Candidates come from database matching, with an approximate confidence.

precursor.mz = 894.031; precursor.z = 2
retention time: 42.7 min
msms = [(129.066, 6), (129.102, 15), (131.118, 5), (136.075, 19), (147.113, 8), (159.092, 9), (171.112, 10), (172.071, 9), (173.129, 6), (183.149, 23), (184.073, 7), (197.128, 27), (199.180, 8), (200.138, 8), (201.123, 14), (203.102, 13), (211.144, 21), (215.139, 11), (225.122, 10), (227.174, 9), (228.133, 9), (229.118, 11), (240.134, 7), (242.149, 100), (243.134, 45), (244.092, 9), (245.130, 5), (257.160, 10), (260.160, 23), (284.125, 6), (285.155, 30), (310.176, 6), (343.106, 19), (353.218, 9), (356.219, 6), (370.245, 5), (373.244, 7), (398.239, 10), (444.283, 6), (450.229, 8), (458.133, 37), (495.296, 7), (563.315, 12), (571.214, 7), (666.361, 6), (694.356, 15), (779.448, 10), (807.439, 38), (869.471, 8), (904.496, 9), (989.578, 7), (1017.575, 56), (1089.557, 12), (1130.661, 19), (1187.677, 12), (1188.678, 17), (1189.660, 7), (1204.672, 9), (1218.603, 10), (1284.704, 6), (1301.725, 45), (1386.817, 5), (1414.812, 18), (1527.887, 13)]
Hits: {"LPPGPTPFPIIGNILQI": "99%"}
Matched intensity: 55%
Measured neutral mass: 1786.047 Da
Order not shown by the fragments: L1-P2, P3-T6, P7-F8, Q16-I17
Peak identities:
- 183.149: a2
- 211.144: b2
- 242.149: y2-H2O
- 243.134: y2-NH3
- 260.160: y2
- 285.155: internal-IGN
- 356.219: y3-NH3
- 373.244: y3
- 398.239: internal-IIGN
- 563.315: b6
- 779.448: a8
- 807.439: b8
- 904.496: b9
- 989.578: a10
- 1017.575: b10
- 1130.661: b11
- 1187.677: b12
- 1188.678: b12 13C
- 1284.704: b13-NH3
- 1301.725: b13
- 1386.817: a14
- 1414.812: b14
- 1527.887: b15

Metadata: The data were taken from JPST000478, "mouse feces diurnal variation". The study examines diurnal variation of the mouse fecal metaproteome. Feces were collected at several time points of the day (T1–T3) on several days (D1–D3), apparently from several mice, and analysed by shotgun proteomics. Recorded for this sample: organism: Mus musculus; material: feces. Digestion of the proteins employed trypsin. Note that the instrument was Q Exactive.